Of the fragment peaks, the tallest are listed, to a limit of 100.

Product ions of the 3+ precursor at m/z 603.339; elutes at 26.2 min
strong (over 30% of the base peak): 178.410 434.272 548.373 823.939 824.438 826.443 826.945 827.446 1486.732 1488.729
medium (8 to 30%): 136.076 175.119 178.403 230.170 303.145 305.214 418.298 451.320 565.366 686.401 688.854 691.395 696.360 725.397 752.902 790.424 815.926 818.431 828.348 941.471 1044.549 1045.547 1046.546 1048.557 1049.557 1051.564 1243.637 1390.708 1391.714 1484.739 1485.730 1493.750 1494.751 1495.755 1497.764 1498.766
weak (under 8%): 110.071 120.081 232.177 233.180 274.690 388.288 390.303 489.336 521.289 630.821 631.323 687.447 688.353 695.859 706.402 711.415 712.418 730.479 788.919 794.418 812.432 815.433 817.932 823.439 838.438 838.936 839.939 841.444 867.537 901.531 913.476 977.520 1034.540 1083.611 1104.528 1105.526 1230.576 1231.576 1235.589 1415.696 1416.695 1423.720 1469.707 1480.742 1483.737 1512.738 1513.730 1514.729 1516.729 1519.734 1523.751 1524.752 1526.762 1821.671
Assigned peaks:
451.320 → y_1
548.373 → y_2
274.690 → y_2^2
867.537 → y_4
434.272 → y_4^2
1083.611 → y_6
1243.637 → y_7
1390.708 → y_8
695.859 → y_8^2
418.298 → b_1
565.366 → b_2
725.397 → b_3
812.432 → b_4
941.471 → b_5
1104.528 → b_6
630.821 → b_7^2
687.447 → y_3-17
794.418 → b_4-18
390.303 → a_1
913.476 → a_5
120.081 → immonium F
136.076 → immonium Y
305.214 → tag ion
631.323 → b_7^2 13C
1391.714 → y_8 13C
Best match: (tmtpro)-LFC(cam)SEYRPK(tmtpro) [99%]
Modified residues: a TMTpro tag on the N-terminus, carbamidomethylation on C3 and a TMTpro tag on K9; Chemical formula: C70[13C]14H132N16[15N]4O21S; Monoisotopic mass: 1806.9948 Da; Explained intensity: 21%

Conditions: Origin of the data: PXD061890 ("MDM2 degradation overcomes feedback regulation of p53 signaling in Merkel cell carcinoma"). Source species: Homo sapiens. Protease: trypsin. Peptides were fragmented with HCD and the spectra were recorded on Orbitrap Fusion Lumos.